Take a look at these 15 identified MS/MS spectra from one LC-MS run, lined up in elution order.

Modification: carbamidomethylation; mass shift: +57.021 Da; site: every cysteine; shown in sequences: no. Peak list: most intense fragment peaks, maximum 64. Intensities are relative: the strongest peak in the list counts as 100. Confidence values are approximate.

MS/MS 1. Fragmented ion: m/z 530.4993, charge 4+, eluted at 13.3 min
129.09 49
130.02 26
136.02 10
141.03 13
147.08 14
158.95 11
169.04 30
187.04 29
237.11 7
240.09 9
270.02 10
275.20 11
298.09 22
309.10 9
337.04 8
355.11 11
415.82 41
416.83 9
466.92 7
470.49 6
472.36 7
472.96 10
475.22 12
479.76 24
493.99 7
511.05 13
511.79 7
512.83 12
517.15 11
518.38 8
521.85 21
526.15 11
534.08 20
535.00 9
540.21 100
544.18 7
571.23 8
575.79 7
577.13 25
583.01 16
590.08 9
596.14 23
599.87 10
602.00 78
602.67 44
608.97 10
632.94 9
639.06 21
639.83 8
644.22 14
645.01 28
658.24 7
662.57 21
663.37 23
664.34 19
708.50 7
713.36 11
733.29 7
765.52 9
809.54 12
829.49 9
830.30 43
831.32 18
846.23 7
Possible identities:
1. EGEGESDKAEEKPAEEEKK (99%)
Formula: C86H139N23O39 | Share of listed intensity explained: 49% | Bond coverage: 11 of 18 | Residues the ladder does not order: E1-G2, G4-E5, S6-D7, K8-A9, A14-E17
Peak labels: y1-H2O (129.09) | y1 (147.08) | b2-H2O (169.04) | b2 (187.04) | y2 (275.20) | b3-H2O (298.09) | b4-H2O (355.11) | y7 2+ (415.82) | y8 2+ (479.76) | p-H2O 4+ (526.15) | y14 3+ (540.21) | y9 2+ (544.18) | b6-H2O (571.23) | y16 3+ (602.00) | y10 2+ (608.97) | y11 2+ or y5-H2O (644.22) | y12 2+ (708.50) | y6 (733.29) | y14 2+ (809.54) | y7 (830.30) | y7 isotope (831.32)

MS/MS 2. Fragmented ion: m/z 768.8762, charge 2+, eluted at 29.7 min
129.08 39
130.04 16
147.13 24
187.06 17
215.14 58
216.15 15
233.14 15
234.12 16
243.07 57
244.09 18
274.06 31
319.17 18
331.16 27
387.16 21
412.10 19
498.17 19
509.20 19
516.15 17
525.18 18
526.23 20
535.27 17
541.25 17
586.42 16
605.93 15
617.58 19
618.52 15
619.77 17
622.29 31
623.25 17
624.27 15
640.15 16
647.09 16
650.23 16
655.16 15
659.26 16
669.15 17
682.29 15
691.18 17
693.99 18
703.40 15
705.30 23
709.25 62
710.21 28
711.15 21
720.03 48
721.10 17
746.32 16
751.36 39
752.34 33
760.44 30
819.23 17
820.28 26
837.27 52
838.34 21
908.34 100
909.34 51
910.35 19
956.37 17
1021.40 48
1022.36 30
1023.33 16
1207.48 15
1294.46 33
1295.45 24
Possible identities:
1. LESGELAQSSSETAK (99%)
Formula: C62H105N17O28 | Share of listed intensity explained: 52% | Bond coverage: 11 of 14 | Residues the ladder does not order: L1-E2, S11-E12, T13-A14
Peak labels: y1-H2O (129.08) | y1 (147.13) | a2 (215.14) | b2 (243.07) | y3 (319.17) | b4 (387.16) | b5-H2O (498.17) | b5 (516.15) | y5 (535.27) | y6 (622.29) | b7-H2O (682.29) | y7-H2O (691.18) | y7 (709.25) | y7 isotope (710.21) | y8-H2O (819.23) | y8-NH3 (820.28) | y8 (837.27) | y8 isotope (838.34) | y9 (908.34) | y9 isotope (909.34) | y10 (1021.40) | y10 isotope (1022.36) | y12 (1207.48) | y13 (1294.46) | y13 isotope (1295.45)

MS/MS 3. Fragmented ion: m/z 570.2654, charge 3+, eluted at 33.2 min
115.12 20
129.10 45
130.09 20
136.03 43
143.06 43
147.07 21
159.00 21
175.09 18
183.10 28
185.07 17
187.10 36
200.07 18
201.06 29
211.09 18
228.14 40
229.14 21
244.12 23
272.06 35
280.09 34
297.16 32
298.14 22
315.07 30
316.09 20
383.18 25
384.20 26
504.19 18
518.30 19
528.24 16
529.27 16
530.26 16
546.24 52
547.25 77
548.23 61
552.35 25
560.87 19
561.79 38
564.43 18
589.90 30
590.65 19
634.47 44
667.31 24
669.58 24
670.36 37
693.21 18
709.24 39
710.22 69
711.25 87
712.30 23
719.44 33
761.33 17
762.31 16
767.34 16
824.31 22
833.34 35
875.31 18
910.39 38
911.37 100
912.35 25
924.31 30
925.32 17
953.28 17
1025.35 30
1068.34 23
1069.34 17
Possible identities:
1. AAEVAAQDADDYAKDR (99%)
Formula: C70H109N21O29 | Share of listed intensity explained: 25% | Bond coverage: 8 of 15 | Residues the ladder does not order: V4-A5, A6-Q7, A9-D10, D11-K14
Peak labels: a2 (115.12) | imm. Y (136.03) | b2 (143.06) | y1 (175.09) | a3 (244.12) | b3 (272.06) | y6 2+ (384.20) | p-H2O 3+ (564.43) | y10-H2O 2+ (589.90) | y11 2+ (634.47) | b14 2+ (710.22) | y13 2+ (719.44) | y6 (767.34) | y8 (953.28) | y9 (1068.34) | y9 isotope (1069.34)

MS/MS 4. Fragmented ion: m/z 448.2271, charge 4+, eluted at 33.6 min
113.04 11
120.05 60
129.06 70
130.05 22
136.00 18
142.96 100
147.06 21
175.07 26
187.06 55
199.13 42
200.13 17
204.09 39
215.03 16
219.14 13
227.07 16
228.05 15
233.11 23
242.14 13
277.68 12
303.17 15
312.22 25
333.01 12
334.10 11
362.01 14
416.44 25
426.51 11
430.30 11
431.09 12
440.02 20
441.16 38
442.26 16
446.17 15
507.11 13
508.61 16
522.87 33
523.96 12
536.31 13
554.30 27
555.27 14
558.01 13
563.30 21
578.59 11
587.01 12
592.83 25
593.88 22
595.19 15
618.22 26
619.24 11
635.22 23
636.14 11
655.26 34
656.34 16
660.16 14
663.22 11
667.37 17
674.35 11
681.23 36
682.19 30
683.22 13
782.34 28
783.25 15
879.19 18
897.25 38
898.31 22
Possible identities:
1. LIEDGNHQSELIEHR (99%)
Formula: C75H120N24O27 | Share of listed intensity explained: 16% | Bond coverage: 6 of 14 | Residues the ladder does not order: E3-E10
Peak labels: y1 (175.07) | a2 (199.13) | b2 (227.07) | y2 (312.22) | y3 (441.16) | y4-H2O (536.31) | y4 (554.30) | y5 (667.37) | y13 2+ (782.34)

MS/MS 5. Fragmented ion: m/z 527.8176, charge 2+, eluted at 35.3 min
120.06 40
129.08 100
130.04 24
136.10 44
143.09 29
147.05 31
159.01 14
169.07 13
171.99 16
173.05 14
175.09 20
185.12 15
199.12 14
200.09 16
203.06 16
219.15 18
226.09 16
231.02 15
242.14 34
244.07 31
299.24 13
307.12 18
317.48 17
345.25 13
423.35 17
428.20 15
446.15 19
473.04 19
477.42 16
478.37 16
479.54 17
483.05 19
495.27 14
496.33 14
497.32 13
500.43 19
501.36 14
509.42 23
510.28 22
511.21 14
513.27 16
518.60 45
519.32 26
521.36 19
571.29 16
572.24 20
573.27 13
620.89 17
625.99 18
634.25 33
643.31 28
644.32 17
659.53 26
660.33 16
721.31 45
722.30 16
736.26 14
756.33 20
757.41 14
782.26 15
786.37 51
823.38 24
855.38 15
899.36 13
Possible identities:
1. QAVLAAGVTPK (95%)
Formula: C47H83N13O14 | Share of listed intensity explained: 26% | Bond coverage: 7 of 10 | Residues the ladder does not order: Q1-A2, A6-V8
Peak labels: y1-H2O (129.08) | y1 (147.05) | a2 (171.99) | b2 (200.09) | y2-H2O (226.09) | y2 (244.07) | y3 (345.25) | y9 2+ (428.20) | p-H2O 2+ (518.60) | y6 (572.24) | y7 (643.31) | y8 (756.33) | y9 (855.38)

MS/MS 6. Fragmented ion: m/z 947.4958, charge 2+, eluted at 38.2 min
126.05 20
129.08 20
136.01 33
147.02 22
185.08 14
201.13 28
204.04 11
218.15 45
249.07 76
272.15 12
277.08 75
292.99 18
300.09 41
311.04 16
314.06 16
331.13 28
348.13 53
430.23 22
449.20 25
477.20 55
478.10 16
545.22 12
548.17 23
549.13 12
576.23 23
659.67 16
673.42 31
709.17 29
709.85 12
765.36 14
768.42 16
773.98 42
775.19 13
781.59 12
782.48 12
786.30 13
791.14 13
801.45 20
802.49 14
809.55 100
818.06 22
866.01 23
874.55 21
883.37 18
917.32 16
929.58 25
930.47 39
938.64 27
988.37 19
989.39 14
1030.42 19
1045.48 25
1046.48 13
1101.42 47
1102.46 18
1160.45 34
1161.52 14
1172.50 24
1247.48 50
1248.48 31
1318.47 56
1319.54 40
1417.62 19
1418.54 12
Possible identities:
1. YLAEVASDDEKKDVIAK (99%)
Formula: C83H136N20O30 | Share of listed intensity explained: 69% | Bond coverage: 16 of 16 | Residues the ladder does not order: none
Peak labels: y1-H2O (129.08) | y1 (147.02) | y2-NH3 (201.13) | y2 (218.15) | a2 (249.07) | b2 (277.08) | y3-NH3 (314.06) | y3 (331.13) | b3 (348.13) | y4 (430.23) | a4 (449.20) | b4 (477.20) | b4 isotope (478.10) | y5 (545.22) | a5 (548.17) | b5 (576.23) | y12 2+ (659.67) | y6 (673.42) | y14 2+ (773.98) | b14 2+ (782.48) | y7 (801.45) | y7 isotope (802.49) | y15 2+ (809.55) | y16 2+ (866.01) | b16 2+ (874.55) | y8 (930.47) | p-H2O 2+ (938.64) | y9 (1045.48) | y9 isotope (1046.48) | y10 (1160.45) | y10 isotope (1161.52) | y11 (1247.48) | y11 isotope (1248.48) | y12 (1318.47) | y12 isotope (1319.54) | y13 (1417.62) | y13 isotope (1418.54)

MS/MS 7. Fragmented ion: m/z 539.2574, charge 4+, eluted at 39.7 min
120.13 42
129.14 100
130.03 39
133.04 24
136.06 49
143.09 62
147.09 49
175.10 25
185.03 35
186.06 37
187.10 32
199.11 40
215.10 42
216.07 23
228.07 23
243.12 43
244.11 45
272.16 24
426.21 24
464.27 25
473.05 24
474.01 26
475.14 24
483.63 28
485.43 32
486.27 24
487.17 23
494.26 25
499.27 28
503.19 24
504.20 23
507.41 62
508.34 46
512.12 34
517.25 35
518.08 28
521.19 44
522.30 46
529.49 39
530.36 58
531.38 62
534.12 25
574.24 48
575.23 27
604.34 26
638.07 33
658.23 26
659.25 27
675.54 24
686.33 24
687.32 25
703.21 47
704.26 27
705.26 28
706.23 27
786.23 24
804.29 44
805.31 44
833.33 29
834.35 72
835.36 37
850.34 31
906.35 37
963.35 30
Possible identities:
1. GKSPDGDKYIECTENEAIK (90%)
Formula: C90H144N24O35S | Share of listed intensity explained: 19% | Bond coverage: 6 of 18 | Residues the ladder does not order: G1-K2, S3-I10, E11-C12, N15-I18
Peak labels: imm. Y (136.06) | y1 (147.09) | b2 (186.06) | b5 2+ or y2-NH3 (243.12) | b10 2+ (531.38) | y5 (574.24) | y6-NH3 (686.33) | y6 (703.21) | y6 isotope (704.26) | y7 (804.29)

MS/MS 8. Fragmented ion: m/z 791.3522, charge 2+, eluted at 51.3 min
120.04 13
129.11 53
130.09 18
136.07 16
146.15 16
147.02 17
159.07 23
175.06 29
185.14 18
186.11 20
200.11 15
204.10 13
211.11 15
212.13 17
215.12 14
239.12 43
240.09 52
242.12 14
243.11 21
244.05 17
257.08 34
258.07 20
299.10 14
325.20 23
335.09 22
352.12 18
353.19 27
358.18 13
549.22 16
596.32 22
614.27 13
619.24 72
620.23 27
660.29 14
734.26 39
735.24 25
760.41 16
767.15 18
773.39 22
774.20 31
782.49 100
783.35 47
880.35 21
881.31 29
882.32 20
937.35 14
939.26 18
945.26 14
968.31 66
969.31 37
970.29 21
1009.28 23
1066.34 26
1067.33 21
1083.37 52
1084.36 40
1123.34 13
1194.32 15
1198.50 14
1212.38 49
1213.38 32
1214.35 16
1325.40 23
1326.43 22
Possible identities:
1. QQIEDSFDGNICR (99%)
Formula: C64H100N20O25S | Share of listed intensity explained: 55% | Bond coverage: 9 of 12 | Residues the ladder does not order: G9-I11
Peak labels: imm. F (120.04) | y1 (175.06) | b2-H2O (239.12) | b2-NH3 (240.09) | b2 (257.08) | y2 (335.09) | b3-H2O (352.12) | b3-NH3 (353.19) | b5 (614.27) | y5 (619.24) | y5 isotope (620.23) | y6 (734.26) | p-H2O 2+ (782.49) | y7 (881.31) | y7 isotope (882.32) | b8-H2O (945.26) | y8 (968.31) | y8 isotope (969.31) | y9-NH3 (1066.34) | y9-NH3 isotope (1067.33) | y9 (1083.37) | y9 isotope (1084.36) | y10 (1212.38) | y10 isotope (1213.38) | y11 (1325.40) | y11 isotope (1326.43)

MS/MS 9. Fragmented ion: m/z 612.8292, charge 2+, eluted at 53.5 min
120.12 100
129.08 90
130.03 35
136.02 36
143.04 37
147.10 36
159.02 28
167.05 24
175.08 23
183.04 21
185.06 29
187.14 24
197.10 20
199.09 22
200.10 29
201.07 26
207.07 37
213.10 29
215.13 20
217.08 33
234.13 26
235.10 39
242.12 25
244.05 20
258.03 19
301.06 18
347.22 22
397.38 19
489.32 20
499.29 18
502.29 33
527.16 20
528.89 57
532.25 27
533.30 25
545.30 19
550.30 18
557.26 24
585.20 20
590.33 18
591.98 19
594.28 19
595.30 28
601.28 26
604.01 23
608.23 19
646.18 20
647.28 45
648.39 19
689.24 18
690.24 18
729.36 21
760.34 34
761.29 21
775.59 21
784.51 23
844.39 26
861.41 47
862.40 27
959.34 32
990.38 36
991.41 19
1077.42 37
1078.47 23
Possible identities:
1. FSETLNSVISK (99%)
Formula: C54H89N13O19 | Share of listed intensity explained: 32% | Bond coverage: 8 of 10 | Residues the ladder does not order: N6-V8
Peak labels: y1-H2O (129.08) | y1 (147.10) | a2 (207.07) | b2-H2O or y2-NH3 (217.08) | y2 (234.13) | b2 (235.10) | y3 (347.22) | p-H2O 2+ (604.01) | y6 (647.28) | y6 isotope (648.39) | y7 (760.34) | y8-NH3 (844.39) | y8 (861.41) | y8 isotope (862.40) | y9 (990.38) | y10 (1077.42)

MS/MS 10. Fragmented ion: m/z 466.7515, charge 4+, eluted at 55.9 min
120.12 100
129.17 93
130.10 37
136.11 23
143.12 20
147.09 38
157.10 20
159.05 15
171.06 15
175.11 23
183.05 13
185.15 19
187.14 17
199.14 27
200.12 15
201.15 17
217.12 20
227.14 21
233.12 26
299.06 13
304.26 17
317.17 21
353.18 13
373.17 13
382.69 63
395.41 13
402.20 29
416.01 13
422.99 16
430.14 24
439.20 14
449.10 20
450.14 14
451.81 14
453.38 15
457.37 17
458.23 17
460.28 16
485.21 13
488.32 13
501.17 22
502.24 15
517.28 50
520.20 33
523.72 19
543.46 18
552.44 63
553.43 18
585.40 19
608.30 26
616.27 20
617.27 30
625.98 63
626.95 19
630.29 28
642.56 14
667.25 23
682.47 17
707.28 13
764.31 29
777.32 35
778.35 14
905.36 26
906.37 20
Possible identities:
1. DSNLALFGSDLDKNVKK (99%)
Formula: C81H134N22O28 | Share of listed intensity explained: 29% | Bond coverage: 8 of 16 | Residues the ladder does not order: D1-L4, D10-K13, N14-K16
Peak labels: imm. F (120.12) | y1 (147.09) | a2 (175.11) | b3-H2O (299.06) | a4 (402.20) | b4 (430.14) | b9 2+ (453.38) | y4 (488.32) | b5 (501.17) | y9 2+ (523.72) | y10 2+ (552.44) | y11 2+ (625.98) | y12 2+ (682.47) | b9 (905.36)

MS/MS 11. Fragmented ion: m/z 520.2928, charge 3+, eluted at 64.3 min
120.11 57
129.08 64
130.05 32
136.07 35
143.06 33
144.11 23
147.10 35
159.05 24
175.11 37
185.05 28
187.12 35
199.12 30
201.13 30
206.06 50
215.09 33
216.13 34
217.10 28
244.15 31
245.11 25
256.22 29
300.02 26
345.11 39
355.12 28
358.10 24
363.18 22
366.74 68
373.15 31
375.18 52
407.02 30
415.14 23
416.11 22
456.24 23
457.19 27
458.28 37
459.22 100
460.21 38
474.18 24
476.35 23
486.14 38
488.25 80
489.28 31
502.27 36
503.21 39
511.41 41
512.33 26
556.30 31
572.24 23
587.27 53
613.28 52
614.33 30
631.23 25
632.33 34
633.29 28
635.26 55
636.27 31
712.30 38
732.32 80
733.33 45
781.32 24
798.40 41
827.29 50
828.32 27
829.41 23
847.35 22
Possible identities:
1. KNDVVGVDPFLISR (99%)
Formula: C70H115N19O21 | Share of listed intensity explained: 35% | Bond coverage: 10 of 13 | Residues the ladder does not order: K1-D3, I12-S13
Peak labels: imm. F (120.11) | y1 (175.11) | a2 (215.09) | b3 (358.10) | y3 (375.18) | y7-H2O 2+ (415.14) | b4 (457.19) | y8 2+ (474.18) | y4 (488.25) | y4 isotope (489.28) | y9 2+ (502.27) | b5 (556.30) | b6 (613.28) | y5 (635.26) | b7 (712.30) | y6 (732.32) | y6 isotope (733.33) | b8 (827.29) | b8 isotope (828.32) | y7 (847.35)

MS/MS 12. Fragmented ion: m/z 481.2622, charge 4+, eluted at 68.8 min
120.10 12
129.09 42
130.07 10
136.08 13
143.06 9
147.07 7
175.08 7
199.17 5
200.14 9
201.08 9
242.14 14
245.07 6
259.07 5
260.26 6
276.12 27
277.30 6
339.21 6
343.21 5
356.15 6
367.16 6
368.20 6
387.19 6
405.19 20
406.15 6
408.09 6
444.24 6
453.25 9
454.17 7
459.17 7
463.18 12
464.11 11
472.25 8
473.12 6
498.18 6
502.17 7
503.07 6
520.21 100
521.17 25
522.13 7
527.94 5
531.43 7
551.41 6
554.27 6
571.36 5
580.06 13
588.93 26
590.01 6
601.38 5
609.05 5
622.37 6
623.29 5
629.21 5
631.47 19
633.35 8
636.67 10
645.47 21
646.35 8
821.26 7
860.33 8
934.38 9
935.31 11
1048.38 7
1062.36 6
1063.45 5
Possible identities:
1. LKTAYEDLKNLIDETR (99%)
Formula: C84H140N22O29 | Share of listed intensity explained: 47% | Bond coverage: 11 of 15 | Residues the ladder does not order: L1-K2, A4-D7
Peak labels: imm. Y (136.08) | y1 (175.08) | b2 (242.14) | y2-NH3 (259.07) | y2 (276.12) | b3 (343.21) | y3-H2O (387.19) | y3 (405.19) | y3 isotope (406.15) | y4-H2O (502.17) | y4 (520.21) | y4 isotope (521.17) | y9 2+ (551.41) | b10-H2O 2+ (580.06) | b10 2+ (588.93) | y5 (633.35) | b11 2+ (645.47) | y7 (860.33) | b8 (934.38)

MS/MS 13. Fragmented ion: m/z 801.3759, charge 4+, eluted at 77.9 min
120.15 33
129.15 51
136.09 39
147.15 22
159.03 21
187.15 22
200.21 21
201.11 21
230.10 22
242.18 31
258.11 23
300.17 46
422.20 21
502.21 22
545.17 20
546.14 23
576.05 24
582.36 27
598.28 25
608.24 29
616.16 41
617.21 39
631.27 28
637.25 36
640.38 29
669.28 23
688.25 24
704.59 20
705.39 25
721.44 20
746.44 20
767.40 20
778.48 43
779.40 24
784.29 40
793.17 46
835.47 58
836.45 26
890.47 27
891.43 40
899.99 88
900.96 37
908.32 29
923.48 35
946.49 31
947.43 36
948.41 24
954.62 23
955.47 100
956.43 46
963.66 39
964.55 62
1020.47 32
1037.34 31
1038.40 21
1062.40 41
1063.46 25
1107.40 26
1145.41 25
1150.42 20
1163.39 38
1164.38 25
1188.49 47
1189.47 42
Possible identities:
1. LKNLEADYDTLQENFEELEDGKADM[Oxidation]QK (99%)
Formula: C136H212N34O53S | Share of listed intensity explained: 47% | Bond coverage: 19 of 26 | Residues the ladder does not order: L1-K2, N3-E5, F15-E16, G21-K22, A23-D24, M25-Q26
Peak labels: imm. F (120.15) | imm. Y (136.09) | y1 (147.15) | b2 (242.18) | y2-NH3 (258.11) | y3 (422.20) | b10 2+ (582.36) | b5 (598.28) | y5 (608.24) | y11 2+ (640.38) | b6 (669.28) | b13 2+ (767.40) | y13 2+ (778.48) | b7 (784.29) | y7 (793.17) | y14 2+ (835.47) | y15 2+ (899.99) | y8 (908.32) | b8 (947.43) | b8 isotope (948.41) | y16 2+ (963.66) | y17 2+ (1020.47) | y9 (1037.34) | y9 isotope (1038.40) | b9 (1062.40) | b9 isotope (1063.46) | b10-H2O (1145.41) | y10 (1150.42) | b10 (1163.39) | b10 isotope (1164.38)

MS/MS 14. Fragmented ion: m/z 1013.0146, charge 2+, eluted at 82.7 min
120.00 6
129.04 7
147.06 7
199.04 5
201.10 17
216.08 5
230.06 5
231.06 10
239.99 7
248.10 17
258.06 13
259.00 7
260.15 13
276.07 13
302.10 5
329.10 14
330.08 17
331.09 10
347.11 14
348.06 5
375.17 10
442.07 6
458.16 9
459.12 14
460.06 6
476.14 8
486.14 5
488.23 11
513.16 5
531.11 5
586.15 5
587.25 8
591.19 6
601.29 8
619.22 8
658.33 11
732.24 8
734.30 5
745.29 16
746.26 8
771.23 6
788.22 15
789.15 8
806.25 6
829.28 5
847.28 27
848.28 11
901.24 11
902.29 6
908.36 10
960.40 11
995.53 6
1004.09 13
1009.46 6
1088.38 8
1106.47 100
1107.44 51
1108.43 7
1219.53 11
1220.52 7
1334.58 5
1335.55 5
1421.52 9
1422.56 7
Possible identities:
1. QFAEQSDIPTYSGLLDLK (99%)
Formula: C91H141N21O31 | Share of listed intensity explained: 66% | Bond coverage: 15 of 17 | Residues the ladder does not order: Q1-F2, Q5-S6
Peak labels: imm. F (120.00) | y1-H2O (129.04) | y1 (147.06) | a2 (248.10) | b2-H2O (258.06) | y2 (260.15) | b2 (276.07) | b3-H2O (329.10) | b3-NH3 (330.08) | b3 (347.11) | y3 (375.17) | b4-H2O (458.16) | b4-NH3 (459.12) | b4 (476.14) | y4 (488.23) | b5-H2O (586.15) | b5-NH3 (587.25) | y5 (601.29) | y6 (658.33) | y7 (745.29) | y7 isotope (746.26) | b7-H2O (788.22) | b7 (806.25) | b8-H2O (901.24) | y8 (908.36) | p-H2O 2+ (1004.09) | y9 (1009.46) | y10 (1106.47) | y10 isotope (1107.44) | y11 (1219.53) | y11 isotope (1220.52) | y12 (1334.58) | y12 isotope (1335.55)

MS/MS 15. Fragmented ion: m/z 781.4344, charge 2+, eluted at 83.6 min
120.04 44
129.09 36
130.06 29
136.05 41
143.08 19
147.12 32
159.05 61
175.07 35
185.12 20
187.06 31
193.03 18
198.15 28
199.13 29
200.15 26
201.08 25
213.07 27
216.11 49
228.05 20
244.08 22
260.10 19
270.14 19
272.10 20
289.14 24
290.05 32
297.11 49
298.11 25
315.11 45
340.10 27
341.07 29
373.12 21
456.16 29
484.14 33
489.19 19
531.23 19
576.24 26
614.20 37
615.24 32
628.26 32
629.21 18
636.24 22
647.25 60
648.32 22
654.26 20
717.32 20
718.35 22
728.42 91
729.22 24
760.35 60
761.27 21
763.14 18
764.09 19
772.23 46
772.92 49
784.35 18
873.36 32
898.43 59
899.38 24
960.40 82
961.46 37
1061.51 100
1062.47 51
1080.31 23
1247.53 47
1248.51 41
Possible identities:
1. QSVWTSLIASSIAAK (99%)
Formula: C70H116N18O22 | Share of listed intensity explained: 51% | Bond coverage: 12 of 14 | Residues the ladder does not order: S11-I12
Peak labels: y1-H2O (129.09) | y1 (147.12) | imm. W (159.05) | b2-H2O (198.15) | b2-NH3 (199.13) | b2 (216.11) | y3-NH3 (272.10) | y3 (289.14) | b3-H2O (297.11) | b3 (315.11) | b4-NH3 (484.14) | y5 (489.19) | y11 2+ (531.23) | y6 (576.24) | y7 (647.25) | y7 isotope (648.32) | y14 2+ (717.32) | y8 (760.35) | y8 isotope (761.27) | p-H2O 2+ (772.23) | b7-H2O (784.35) | y9 (873.36) | y10 (960.40) | y10 isotope (961.46) | y11 (1061.51) | y11 isotope (1062.47) | y12 (1247.53) | y12 isotope (1248.51)

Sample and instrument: Source organism: Exaiptasia diaphana. The sample: material: host tissue fraction (symbionts removed). Proteins were digested with trypsin. Precursors were fragmented using HCD; instrument: Orbitrap Fusion Lumos. Expect fragment mass errors of up to 0.5 m/z.